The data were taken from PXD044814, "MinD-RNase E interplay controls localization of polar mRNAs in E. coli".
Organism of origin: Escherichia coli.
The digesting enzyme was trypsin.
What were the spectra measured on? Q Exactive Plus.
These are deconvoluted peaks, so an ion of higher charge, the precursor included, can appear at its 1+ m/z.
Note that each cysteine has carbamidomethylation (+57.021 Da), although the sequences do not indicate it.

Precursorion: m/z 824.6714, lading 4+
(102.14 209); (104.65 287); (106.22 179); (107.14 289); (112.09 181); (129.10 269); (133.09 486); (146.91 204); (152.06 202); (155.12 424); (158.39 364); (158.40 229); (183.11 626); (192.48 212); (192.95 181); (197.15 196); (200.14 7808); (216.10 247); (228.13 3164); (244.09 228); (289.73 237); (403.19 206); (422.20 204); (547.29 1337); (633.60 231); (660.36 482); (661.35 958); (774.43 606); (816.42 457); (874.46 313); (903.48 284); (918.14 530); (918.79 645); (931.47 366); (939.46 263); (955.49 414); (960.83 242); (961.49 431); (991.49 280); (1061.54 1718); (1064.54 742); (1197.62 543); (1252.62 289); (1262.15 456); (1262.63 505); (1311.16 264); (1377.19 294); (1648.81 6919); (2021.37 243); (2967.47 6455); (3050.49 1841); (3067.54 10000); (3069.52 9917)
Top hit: NLTSQMVEYGQVKRGELGIMGTELNSELAK, probable
Modifications: none
Monoisotopic mass: 3294.6588 Da
Error: -0.7 ppm
Backbone bonds with an ion: 9 of 29
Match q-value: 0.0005
Source protein: Periplasmic serine endoprotease DegP (degP, P0C0V1)
Protein positions: 275-304
Measured neutral mass: 3294.656 Da
Order not fixed by the main ion series: N1-L2, V7-M20, G21-T22, N25-K30
Peak annotations:
(102.14 209) "unknown"; (104.65 287) "unknown"; (106.22 179) "unknown"; (107.14 289) "unknown"; (112.09 181) "unknown"; (129.10 269) "y1-H2O"; (133.09 486) "unknown"; (146.91 204) "unknown"; (152.06 202) "unknown"; (155.12 424) "unknown"; (158.39 364) "unknown"; (158.40 229) "unknown"; (183.11 626) "unknown"; (192.48 212) "unknown"; (192.95 181) "unknown"; (197.15 196) "unknown"; (200.14 7808) "a2"; (216.10 247) "unknown"; (228.13 3164) "b2"; (244.09 228) "unknown"; (289.73 237) "unknown"; (403.19 206) "unknown"; (422.20 204) "unknown"; (547.29 1337) "unknown"; (633.60 231) "unknown"; (660.36 482) "unknown"; (661.35 958) "y6"; (774.43 606) "y7"; (816.42 457) "unknown"; (874.46 313) "y24(3+)"; (903.48 284) "y8"; (918.14 530) "y25(3+)"; (918.79 645) "unknown"; (931.47 366) "unknown"; (939.46 263) "unknown"; (955.49 414) "unknown"; (960.83 242) "y26(3+)"; (961.49 431) "unknown"; (991.49 280) "unknown"; (1061.54 1718) "y10"; (1064.54 742) "unknown"; (1197.62 543) "unknown"; (1252.62 289) "b23-H2O(2+)"; (1262.15 456) "unknown"; (1262.63 505) "unknown"; (1311.16 264) "y24(2+)"; (1377.19 294) "unknown"; (1648.81 6919) "unknown"; (2021.37 243) "unknown"; (2967.47 6455) "y27"; (3050.49 1841) "y28-H2O"; (3067.54 10000) "unknown"; (3069.52 9917) "unknown"